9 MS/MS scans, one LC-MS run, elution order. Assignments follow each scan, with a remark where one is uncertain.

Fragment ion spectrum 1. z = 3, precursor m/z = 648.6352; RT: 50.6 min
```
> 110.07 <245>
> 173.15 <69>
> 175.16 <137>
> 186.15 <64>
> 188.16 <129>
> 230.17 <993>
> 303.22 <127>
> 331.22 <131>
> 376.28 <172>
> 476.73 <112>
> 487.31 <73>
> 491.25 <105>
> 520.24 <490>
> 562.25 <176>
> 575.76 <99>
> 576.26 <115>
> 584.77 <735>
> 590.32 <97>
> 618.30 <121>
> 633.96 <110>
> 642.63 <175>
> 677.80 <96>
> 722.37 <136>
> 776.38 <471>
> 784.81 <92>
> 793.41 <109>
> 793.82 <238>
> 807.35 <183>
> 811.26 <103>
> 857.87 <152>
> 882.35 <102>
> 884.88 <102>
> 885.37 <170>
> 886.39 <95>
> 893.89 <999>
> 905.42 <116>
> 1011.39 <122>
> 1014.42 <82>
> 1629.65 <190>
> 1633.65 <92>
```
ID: none found

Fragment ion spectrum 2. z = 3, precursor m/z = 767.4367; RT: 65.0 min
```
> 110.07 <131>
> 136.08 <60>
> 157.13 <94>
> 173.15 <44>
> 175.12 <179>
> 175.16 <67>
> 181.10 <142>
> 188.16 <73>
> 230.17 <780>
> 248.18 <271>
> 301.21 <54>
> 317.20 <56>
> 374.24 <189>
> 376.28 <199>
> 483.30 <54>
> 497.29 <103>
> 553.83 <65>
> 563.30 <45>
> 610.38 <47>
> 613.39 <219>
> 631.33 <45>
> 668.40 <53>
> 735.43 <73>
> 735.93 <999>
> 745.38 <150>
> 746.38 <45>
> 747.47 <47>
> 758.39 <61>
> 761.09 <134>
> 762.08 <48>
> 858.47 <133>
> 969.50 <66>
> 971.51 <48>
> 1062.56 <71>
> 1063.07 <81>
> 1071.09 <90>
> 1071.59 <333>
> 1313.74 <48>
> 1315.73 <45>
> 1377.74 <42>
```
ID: (tmt)-K(tmt)NYELLC(cam)GDNTRK(tmt) picked at isotope +2
Reliability: fair, 80%
Marked peaks:
* 376.28 = y1 +K(tmt)
* 747.47 = y4 +NTR
* 374.24 = y4²⁺
* 497.29 = b4²⁺
* 553.83 = b5²⁺ +L
* 610.38 = b6²⁺ +L
* 761.09 = parent-NH3³⁺
* 136.08 = imm. Y
* 230.17 = tag ion

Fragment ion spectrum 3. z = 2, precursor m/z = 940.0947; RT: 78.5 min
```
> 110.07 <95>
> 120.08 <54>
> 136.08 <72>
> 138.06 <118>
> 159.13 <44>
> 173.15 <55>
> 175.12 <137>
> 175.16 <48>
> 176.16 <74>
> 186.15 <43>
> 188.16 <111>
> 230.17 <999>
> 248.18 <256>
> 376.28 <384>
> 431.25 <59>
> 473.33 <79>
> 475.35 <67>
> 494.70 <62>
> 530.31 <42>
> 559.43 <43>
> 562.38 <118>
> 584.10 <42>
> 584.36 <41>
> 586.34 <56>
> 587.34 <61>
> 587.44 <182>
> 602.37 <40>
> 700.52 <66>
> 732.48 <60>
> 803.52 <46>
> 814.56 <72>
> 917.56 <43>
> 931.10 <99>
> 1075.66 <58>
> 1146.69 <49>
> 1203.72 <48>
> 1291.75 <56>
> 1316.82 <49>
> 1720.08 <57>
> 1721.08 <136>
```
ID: (tmt)-K(tmt)LNFNAGLSVK(tmt) picked at isotope +1
Reliability: firm, 99%
Marked peaks:
* 376.28 = y1 +K(tmt)
* 475.35 = y2 +V
* 562.38 = y3 +S
* 732.48 = y5 +GL
* 803.52 = y6 +A
* 917.56 = y7 +N
* 1291.75 = y10 +LNF
* 587.44 = b1 +(tmt)-K(tmt)
* 700.52 = b2 +L
* 814.56 = b3 +N
* 1075.66 = b5 +FN
* 1146.69 = b6 +A
* 1203.72 = b7 +G
* 602.37 = b7²⁺
* 1316.82 = b8 +L
* 559.43 = a1
* 120.08 = imm. F
* 230.17 = tag ion

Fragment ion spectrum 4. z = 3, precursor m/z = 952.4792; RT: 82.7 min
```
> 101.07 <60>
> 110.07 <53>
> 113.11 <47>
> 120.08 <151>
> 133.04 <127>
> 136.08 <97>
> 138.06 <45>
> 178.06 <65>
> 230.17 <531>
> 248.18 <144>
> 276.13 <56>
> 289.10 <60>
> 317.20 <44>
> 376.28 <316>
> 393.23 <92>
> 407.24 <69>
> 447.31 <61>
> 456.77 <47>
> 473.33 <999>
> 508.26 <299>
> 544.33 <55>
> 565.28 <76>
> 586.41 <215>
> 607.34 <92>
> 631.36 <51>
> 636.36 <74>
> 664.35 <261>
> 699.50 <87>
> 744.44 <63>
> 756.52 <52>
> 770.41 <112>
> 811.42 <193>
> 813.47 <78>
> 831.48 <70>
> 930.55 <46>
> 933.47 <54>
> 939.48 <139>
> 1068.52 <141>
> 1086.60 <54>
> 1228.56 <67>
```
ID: (tmt)-SQVSLSLSSVTTDDTATYYC(cam)AK(tmt)
Reliability: speculative, 35%
Not ruled out: (tmt)-SQVSLSLSSVTSEDTATYYC(cam)AK(tmt) (speculative, 35%); (tmt)-SQVSLSVSSVTTEDTATYYC(cam)AK(tmt) (speculative, 20%)
Marked peaks for the first candidate:
* 376.28 = y1 +K(tmt)
* 447.31 = y2 +A
* 607.34 = y3 +C(cam)
* 770.41 = y4 +Y
* 933.47 = y5 +Y
* 317.20 = b1 +(tmt)-S
* 544.33 = b3 +QV
* 631.36 = b4 +S
* 744.44 = b5 +L
* 831.48 = b6 +S
* 813.47 = b6-H2O
* 101.07 = imm. Q
* 133.04 = imm. C(cam)
* 136.08 = imm. Y
* 230.17 = tag ion

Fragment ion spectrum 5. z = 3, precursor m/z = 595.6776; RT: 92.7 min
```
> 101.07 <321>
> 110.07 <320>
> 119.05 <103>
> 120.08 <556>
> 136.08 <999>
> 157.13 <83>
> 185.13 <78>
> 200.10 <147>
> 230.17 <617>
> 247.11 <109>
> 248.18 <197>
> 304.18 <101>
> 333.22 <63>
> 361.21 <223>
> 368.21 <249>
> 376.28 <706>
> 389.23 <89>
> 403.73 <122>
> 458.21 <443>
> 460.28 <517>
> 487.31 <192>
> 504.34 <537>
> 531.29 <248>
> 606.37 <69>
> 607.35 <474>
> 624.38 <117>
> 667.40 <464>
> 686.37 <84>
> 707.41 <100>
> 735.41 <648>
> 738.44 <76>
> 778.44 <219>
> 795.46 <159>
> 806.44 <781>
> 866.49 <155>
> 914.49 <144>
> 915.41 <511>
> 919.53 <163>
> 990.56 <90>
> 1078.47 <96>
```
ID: (tmt)-MVFQALAQYQK(tmt)
Reliability: firm, 99%
Marked peaks:
* 376.28 = y1 +K(tmt)
* 504.34 = y2 +Q
* 667.40 = y3 +Y
* 795.46 = y4 +Q
* 866.49 = y5 +A
* 361.21 = b1 +(tmt)-M
* 460.28 = b2 +V
* 607.35 = b3 +F
* 735.41 = b4 +Q
* 806.44 = b5 +A
* 919.53 = b6 +L
* 990.56 = b7 +A
* 487.31 = y2-NH3
* 778.44 = y4-NH3
* 333.22 = a1
* 707.41 = a4
* 157.13 = internal AL-CO
* 185.13 = internal AL
* 200.10 = internal QA
* 101.07 = imm. Q
* 120.08 = imm. F
* 136.08 = imm. Y
* 230.17 = tag ion

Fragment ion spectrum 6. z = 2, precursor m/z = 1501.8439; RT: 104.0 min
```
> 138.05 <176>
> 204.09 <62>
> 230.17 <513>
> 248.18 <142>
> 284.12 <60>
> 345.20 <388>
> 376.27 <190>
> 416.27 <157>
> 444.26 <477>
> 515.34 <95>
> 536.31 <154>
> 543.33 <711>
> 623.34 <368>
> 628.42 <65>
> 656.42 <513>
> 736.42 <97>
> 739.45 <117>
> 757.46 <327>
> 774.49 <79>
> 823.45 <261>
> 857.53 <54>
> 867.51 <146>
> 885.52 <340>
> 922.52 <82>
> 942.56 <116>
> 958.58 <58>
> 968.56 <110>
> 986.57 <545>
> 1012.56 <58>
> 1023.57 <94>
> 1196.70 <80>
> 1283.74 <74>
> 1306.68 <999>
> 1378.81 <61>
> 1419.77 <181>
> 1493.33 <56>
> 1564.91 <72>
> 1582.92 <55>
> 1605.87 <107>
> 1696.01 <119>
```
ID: (tmt)-DVVLTQTPLSLSVIPGETVSISC(cam)K(tmt) picked at isotope +1
Reliability: firm, 99%
Marked peaks:
* 376.27 = y1 +K(tmt)
* 536.31 = y2 +C(cam)
* 623.34 = y3 +S
* 736.42 = y4 +I
* 823.45 = y5 +S
* 922.52 = y6 +V
* 1023.57 = y7 +T
* 1306.68 = y10 +PGE
* 1419.77 = y11 +I
* 1605.87 = y13 +SV
* 345.20 = b1 +(tmt)-D
* 444.26 = b2 +V
* 543.33 = b3 +V
* 656.42 = b4 +L
* 757.46 = b5 +T
* 885.52 = b6 +Q
* 986.57 = b7 +T
* 1196.70 = b9 +PL
* 1283.74 = b10 +S
* 1582.92 = b13 +LSV
* 1696.01 = b14 +I
* 739.45 = b5-H2O
* 867.51 = b6-H2O
* 968.56 = b7-H2O
* 1378.81 = b11-H2O
* 1564.91 = b13-H2O
* 416.27 = a2
* 515.34 = a3
* 628.42 = a4
* 857.53 = a6
* 958.58 = a7
* 284.12 = internal PGE
* 230.17 = tag ion

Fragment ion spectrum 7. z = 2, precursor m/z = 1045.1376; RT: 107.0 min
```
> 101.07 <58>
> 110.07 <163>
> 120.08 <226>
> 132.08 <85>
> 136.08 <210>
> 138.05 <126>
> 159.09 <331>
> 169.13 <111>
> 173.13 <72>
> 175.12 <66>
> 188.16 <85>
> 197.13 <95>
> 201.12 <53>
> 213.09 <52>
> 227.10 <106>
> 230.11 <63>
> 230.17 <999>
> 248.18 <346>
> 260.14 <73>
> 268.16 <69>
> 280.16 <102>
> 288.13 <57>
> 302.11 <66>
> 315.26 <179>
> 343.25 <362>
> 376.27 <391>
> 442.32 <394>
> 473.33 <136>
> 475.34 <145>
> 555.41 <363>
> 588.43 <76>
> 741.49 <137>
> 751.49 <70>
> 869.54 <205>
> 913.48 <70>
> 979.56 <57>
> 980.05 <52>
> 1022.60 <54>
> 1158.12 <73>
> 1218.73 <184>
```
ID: (tmt)-IVLWQPVAAEYIVK(tmt) picked at isotope +2
Reliability: firm, 99%
Marked peaks:
* 376.27 = y1 +K(tmt)
* 475.34 = y2 +V
* 588.43 = y3 +I
* 751.49 = y4 +Y
* 1022.60 = y7 +AAE
* 1218.73 = y9 +PV
* 343.25 = b1 +(tmt)-I
* 442.32 = b2 +V
* 555.41 = b3 +L
* 741.49 = b4 +W
* 869.54 = b5 +Q
* 315.26 = a1
* 169.13 = internal PV-CO
* 197.13 = internal PV
* 268.16 = internal PVA
* 101.07 = imm. Q
* 136.08 = imm. Y
* 159.09 = imm. W
* 230.17 = tag ion

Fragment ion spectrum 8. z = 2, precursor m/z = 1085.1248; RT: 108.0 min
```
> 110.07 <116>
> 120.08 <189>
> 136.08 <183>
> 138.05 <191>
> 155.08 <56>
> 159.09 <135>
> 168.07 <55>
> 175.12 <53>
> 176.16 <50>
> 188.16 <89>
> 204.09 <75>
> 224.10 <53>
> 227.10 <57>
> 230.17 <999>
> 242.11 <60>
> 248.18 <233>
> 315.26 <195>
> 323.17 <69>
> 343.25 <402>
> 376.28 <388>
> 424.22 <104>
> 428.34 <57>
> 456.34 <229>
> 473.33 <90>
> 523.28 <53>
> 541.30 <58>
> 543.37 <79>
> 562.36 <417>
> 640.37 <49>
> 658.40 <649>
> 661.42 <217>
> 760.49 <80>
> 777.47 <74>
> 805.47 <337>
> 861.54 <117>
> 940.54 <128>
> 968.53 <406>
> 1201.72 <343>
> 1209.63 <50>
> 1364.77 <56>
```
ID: (tmt)-LISDFYPGSVTVVWK(tmt)
Reliability: firm, 99%
Marked peaks:
* 376.28 = y1 +K(tmt)
* 562.36 = y2 +W
* 661.42 = y3 +V
* 760.49 = y4 +V
* 861.54 = y5 +T
* 1201.72 = y9
* 1364.77 = y10 +Y
* 343.25 = b1 +(tmt)-L
* 456.34 = b2 +I
* 543.37 = b3 +S
* 658.40 = b4 +D
* 805.47 = b5 +F
* 968.53 = b6 +Y
* 1209.63 = b9 +PGS
* 315.26 = a1
* 428.34 = a2
* 777.47 = a5
* 940.54 = a6
* 155.08 = internal PG
* 224.10 = internal PGS-H2O
* 242.11 = internal PGS
* 541.30 = internal PGSVTV
* 120.08 = imm. F
* 136.08 = imm. Y
* 159.09 = imm. W
* 230.17 = tag ion

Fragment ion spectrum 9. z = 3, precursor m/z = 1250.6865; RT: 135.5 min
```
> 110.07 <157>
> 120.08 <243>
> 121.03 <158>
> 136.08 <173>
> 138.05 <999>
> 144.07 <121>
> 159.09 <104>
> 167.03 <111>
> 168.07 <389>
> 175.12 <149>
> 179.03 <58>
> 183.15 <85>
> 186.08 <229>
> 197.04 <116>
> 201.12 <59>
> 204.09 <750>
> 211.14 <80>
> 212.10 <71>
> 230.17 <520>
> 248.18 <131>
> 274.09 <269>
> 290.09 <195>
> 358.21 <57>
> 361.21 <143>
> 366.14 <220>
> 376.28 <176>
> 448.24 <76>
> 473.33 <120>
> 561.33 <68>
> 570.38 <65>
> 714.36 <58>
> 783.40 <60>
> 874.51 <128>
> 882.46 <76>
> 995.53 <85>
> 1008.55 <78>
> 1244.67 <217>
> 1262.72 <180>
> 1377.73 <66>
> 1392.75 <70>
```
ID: (tmt)-MSLSSFIVNRPFLFFILEDSTSLPLFVGSVR picked at isotope +2
Reliability: good, 85%
Marked peaks:
* 175.12 = y1 +R
* 874.51 = y8
* 1262.72 = y12
* 1377.73 = y13 +D
* 361.21 = b1 +(tmt)-M
* 448.24 = b2 +S
* 561.33 = b3 +L
* 882.46 = b6 +SSF
* 995.53 = b7 +I
* 1008.55 = b15²⁺
* 120.08 = imm. F
* 230.17 = tag ion

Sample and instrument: Source species: Bos taurus. Conditions of this sample: material: serum. For digestion, trypsin was used. The mass spectrometer was Q Exactive.